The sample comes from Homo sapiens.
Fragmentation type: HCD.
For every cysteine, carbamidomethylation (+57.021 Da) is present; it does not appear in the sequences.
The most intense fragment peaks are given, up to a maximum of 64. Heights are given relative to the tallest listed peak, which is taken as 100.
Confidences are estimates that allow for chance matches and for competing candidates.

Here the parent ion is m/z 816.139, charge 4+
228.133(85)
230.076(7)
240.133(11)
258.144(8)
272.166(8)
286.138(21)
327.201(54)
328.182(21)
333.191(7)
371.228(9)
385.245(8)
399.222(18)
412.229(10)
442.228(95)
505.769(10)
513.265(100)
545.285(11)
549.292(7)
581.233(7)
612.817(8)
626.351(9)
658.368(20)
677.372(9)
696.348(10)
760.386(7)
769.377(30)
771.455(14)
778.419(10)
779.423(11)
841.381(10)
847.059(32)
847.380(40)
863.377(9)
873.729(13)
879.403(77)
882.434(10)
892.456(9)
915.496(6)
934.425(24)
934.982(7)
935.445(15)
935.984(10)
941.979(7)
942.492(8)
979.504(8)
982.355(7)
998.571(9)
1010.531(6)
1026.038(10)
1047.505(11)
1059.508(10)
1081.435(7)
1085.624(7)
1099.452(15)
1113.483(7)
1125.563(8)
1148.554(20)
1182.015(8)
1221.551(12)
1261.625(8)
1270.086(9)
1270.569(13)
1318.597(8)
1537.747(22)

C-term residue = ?
Residue: lysine (K).

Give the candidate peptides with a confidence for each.
[+43.0058]-AIVDALPPPCESACTVPTDVDKWFHHQK
Match probability: 99%
Also possible: none

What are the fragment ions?
513.265 b5; 442.228 b4; 228.133 b2; 879.403 y22^3; 327.201 b3; 847.059 y21^3; 769.377 y12^2; 1537.747 y12; 286.138 int. VDA; 399.222 int. IVDA; 1221.551 y20^2; 505.769 y7^2; 696.348 y5; 412.229 y3; 882.434 y6; 626.351 b6; 1270.086 y21^2; 612.817 y9^2; 1125.563 y8; 258.144 y2-NH3; 1318.597 y22^2; 549.292 y4; 581.233 int. PPPCE; 1010.531 y7